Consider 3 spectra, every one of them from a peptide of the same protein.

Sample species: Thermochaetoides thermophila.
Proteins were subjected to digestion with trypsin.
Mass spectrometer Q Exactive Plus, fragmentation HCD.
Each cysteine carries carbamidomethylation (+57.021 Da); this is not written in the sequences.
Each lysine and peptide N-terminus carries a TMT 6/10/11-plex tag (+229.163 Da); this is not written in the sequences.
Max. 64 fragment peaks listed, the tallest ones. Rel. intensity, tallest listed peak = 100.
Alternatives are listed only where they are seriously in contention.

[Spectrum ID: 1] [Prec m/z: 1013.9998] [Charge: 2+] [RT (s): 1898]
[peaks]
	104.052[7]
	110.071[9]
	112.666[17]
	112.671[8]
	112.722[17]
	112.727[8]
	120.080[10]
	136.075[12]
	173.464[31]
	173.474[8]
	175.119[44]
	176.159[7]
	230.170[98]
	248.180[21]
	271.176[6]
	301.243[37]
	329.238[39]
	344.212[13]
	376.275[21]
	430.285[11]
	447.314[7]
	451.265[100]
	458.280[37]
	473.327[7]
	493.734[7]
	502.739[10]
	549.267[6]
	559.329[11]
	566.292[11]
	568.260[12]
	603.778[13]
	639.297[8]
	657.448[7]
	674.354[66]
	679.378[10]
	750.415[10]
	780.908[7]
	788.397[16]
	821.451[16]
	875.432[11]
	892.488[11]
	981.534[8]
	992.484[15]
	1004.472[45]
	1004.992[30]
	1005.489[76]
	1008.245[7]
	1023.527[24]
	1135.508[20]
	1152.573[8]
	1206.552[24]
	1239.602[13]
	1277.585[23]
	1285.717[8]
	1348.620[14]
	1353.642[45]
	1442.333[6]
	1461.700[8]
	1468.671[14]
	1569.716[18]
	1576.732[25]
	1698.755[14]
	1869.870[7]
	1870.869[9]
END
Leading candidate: VETDNSEMAAALDYLR
How sure: 0.99
Peak assignments: 451.265 is y3+, 230.170 is tag ion, 1005.489 is parent-NH3++, 674.354 is b4+, 1004.472 is b7+, 1353.642 is y12+, 175.119 is y1+, 329.238 is b1+, 458.280 is b2+, 301.243 is a1+, 1004.992 is parent-H2O++, 1576.732 is b13+, 1023.527 is y9+, 1206.552 is b9+, 1277.585 is b10+, 1135.508 is b8+, 1569.716 is y14+, 788.397 is b5+, 821.451 is y7+, 1468.671 is y13+, 1348.620 is b11+, 1698.755 is y15+, 1239.602 is y11+, 136.075 is imm Y, 566.292 is y4+, 559.329 is b3+, 892.488 is y8+, 875.432 is b6+, 430.285 is a2+, 750.415 is y6+, 679.378 is y5+, 1461.700 is b12+, 1152.573 is y10+, 104.052 is imm M, 271.176 is y2-NH3+, 549.267 is y4-NH3+

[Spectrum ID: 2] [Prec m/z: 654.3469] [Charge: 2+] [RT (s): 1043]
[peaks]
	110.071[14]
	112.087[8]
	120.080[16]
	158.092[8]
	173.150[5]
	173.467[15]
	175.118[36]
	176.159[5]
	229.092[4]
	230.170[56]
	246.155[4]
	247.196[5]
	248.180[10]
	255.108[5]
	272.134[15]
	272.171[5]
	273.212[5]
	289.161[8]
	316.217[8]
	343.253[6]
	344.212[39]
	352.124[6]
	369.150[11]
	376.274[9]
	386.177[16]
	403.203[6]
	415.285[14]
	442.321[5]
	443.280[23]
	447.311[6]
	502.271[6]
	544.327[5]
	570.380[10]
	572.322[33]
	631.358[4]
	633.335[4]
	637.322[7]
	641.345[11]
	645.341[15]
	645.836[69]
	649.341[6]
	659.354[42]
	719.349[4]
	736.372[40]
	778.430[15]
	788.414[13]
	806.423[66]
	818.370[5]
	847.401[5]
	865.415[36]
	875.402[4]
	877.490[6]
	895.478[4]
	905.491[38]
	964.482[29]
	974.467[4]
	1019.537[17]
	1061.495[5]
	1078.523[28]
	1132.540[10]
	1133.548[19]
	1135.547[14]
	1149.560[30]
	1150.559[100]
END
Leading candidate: NVESFVNNR
How sure: 0.99
Peak assignments: 645.836 is parent-NH3++, 806.423 is b5+, 230.170 is tag ion, 659.354 is b4+, 736.372 is y6+, 344.212 is b1+, 905.491 is b6+, 175.118 is y1+, 865.415 is y7+, 572.322 is b3+, 964.482 is y8+, 443.280 is b2+, 1019.537 is b7+, 120.080 is imm F, 386.177 is y3-NH3+, 778.430 is a5+, 645.341 is parent-H2O++, 272.134 is y2-NH3+, 415.285 is a2+, 788.414 is b5-H2O+, 641.345 is b4-H2O+, 158.092 is y1-NH3+, 112.087 is imm R-NH3, 316.217 is a1+, 289.161 is y2+, 649.341 is y5+, 403.203 is y3+, 877.490 is a6+, 502.271 is y4+, 544.327 is a3+, 847.401 is y7-H2O+, 719.349 is y6-NH3+, 631.358 is a4+, 229.092 is internal NN

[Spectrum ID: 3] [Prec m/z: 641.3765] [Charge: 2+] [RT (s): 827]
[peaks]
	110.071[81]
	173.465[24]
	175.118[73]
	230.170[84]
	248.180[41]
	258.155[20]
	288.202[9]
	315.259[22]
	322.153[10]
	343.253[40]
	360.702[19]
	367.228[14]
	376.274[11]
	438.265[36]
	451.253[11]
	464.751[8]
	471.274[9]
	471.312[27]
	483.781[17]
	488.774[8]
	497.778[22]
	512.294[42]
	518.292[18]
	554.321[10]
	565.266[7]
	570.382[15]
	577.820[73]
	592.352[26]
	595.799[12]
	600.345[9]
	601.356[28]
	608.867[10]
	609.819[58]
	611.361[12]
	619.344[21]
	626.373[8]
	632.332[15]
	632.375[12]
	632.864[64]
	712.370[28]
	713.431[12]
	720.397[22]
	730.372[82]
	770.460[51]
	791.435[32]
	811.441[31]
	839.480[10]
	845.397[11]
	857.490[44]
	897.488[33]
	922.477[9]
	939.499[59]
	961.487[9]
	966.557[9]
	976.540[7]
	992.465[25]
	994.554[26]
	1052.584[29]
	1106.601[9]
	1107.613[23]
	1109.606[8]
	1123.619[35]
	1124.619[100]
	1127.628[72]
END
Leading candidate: LQVAESHIR
How sure: 0.99
Peak assignments: 230.170 is tag ion, 110.071 is imm H, 175.118 is y1+, 632.864 is parent-NH3++, 939.499 is y8+, 770.460 is b5+, 857.490 is b6+, 512.294 is y4+, 343.253 is b1+, 811.441 is y7+, 712.370 is y6+, 471.312 is b2+, 994.554 is b7+, 497.778 is b7++, 315.259 is a1+, 570.382 is b3+, 632.375 is parent-H2O++, 839.480 is b6-H2O+, 554.321 is b8++, 288.202 is y2+, 922.477 is y8-NH3+, 966.557 is a7+, 488.774 is b7-H2O++, 976.540 is b7-H2O+

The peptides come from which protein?
BRO domain-containing protein 1 (CTHT_0034070, G0S639, Chaetomium thermophilum).

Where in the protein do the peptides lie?
LQVAESHIR (269-277), VETDNSEMAAALDYLR (402-417), NVESFVNNR (727-735).

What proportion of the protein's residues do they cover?
The sequence coverage is 34 of 963 residues, equal to 4%.